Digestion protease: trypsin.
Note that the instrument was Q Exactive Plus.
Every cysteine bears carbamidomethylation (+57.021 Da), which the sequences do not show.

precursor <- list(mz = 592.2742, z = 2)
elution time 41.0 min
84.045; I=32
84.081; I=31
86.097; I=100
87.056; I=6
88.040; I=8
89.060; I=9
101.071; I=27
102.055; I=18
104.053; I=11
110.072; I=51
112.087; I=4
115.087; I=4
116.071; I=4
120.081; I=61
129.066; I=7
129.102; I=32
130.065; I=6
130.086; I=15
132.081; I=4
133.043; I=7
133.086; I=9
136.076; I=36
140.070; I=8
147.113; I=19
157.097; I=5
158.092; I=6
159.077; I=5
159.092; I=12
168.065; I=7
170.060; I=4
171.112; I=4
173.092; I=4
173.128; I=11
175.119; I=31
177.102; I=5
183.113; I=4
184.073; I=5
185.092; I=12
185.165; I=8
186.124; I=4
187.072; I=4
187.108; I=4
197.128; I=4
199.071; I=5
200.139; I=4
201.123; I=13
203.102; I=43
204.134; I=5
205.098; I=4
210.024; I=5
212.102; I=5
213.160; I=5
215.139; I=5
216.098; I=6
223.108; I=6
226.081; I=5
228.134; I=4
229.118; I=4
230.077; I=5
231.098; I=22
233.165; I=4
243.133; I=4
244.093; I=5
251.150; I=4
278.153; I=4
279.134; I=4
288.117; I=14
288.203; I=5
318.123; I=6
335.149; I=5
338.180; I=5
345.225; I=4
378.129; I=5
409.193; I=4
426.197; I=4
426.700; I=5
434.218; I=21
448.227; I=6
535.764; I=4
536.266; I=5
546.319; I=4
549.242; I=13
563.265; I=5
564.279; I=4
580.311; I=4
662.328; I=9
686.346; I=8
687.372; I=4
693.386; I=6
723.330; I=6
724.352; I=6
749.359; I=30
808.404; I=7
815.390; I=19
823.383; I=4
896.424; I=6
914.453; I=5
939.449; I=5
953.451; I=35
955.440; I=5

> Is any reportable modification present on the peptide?
Modifications to report: none.

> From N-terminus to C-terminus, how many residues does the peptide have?
Its length is 10 residues.

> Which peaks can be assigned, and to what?
ion	m/z
y_1	175.119
y_2	335.149
y_3	434.218
y_4	549.242
y_5	662.328
y_6	749.359
y_7	896.424
y_8	953.451
b_2	231.098
b_3	288.117
y_1-NH3	158.092
y_2-NH3	318.123
a_2	203.102
immonium E-H2O	84.045
immonium L/I	86.097
immonium D	88.040
immonium E	102.055
immonium R-NH3	112.087
immonium F	120.081
immonium C(cam)	133.043

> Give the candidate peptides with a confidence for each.
TEGFSLDVCR [99%]

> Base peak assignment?
m/z 86.097 corresponds to immonium L/I, i.e. the immonium ion of leucine or isoleucine.

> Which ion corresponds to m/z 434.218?
That peak, m/z 434.218, is y_3: the last 3 residues (VCR), charge 1+.